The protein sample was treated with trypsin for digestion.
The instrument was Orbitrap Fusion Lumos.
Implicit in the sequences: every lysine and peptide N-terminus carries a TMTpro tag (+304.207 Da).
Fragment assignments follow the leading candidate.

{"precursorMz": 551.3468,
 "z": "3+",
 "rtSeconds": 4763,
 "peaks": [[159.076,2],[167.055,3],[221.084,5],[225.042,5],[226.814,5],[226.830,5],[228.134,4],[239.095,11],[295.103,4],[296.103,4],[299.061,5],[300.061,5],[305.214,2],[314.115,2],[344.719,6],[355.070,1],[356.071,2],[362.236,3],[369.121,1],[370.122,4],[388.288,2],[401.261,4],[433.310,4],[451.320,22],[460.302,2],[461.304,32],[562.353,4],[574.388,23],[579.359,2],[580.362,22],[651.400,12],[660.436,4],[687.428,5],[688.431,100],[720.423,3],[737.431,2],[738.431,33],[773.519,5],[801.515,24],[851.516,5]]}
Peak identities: y1 +K = 451.320, y2 +E = 580.362, y3 +A = 651.400, y4 +S = 738.431, y5 +L = 851.516, b1 +G = 362.236, b2 +V = 461.304, b3 +I = 574.388, b4 +N = 688.431, b5 +I = 801.515, y2-18 = 562.353, y4-18 = 720.423, a2 = 433.310, a4 = 660.436, a5 = 773.519, SA internal = 159.076, IN internal = 228.134, whole tag = 305.214
Potential peptides:
  GVINILSAEK - 99%
Modifications: only the fixed ones
Calculated mass: 1651.0166 Da
Precursor mass error: +1.2 ppm
Neutral mass: 1651.019 Da